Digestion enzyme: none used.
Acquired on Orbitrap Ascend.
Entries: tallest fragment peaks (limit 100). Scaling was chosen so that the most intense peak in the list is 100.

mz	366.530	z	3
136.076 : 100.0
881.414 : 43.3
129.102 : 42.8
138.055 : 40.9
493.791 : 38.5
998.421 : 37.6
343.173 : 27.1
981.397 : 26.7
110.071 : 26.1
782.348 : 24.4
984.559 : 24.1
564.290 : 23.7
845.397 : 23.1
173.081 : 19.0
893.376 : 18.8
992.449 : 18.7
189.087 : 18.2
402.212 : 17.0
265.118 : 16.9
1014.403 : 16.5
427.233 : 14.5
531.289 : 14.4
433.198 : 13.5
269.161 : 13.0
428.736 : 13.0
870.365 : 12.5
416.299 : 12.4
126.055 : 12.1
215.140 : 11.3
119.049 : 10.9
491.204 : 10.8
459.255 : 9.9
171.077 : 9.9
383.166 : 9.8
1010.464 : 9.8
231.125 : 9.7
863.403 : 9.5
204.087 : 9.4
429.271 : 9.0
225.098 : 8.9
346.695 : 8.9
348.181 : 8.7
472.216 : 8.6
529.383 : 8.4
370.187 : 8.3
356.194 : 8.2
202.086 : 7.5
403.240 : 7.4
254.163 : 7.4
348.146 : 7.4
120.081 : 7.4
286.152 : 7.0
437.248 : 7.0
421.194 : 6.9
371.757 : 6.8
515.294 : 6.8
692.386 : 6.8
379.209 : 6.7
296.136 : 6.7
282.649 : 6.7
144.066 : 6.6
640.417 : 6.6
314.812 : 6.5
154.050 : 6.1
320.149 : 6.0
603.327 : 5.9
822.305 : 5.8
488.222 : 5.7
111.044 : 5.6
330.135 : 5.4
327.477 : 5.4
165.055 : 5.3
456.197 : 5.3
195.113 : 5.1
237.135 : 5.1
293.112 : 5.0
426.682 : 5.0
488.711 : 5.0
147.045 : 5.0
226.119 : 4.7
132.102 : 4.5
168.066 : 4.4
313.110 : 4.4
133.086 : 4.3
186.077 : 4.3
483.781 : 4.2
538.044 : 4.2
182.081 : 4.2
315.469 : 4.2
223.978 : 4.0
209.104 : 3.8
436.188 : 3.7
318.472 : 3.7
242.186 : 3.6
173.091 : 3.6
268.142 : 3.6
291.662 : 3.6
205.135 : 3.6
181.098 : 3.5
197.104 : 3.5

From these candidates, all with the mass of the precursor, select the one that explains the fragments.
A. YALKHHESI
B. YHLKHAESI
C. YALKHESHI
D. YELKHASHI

D (YELKHASHI).

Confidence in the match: 0.99
Peaks accounted for: 110.071 is imm(H), 132.102 is y1, 136.076 is imm(Y), 265.118 is a2, 269.161 is y2, 282.649 is y5++, 293.112 is b2, 296.136 is HAS internal, 346.695 is y6++, 356.194 is y3, 403.240 is y7++, 427.233 is y4, 433.198 is HASH internal, 564.290 is y5, 692.386 is y6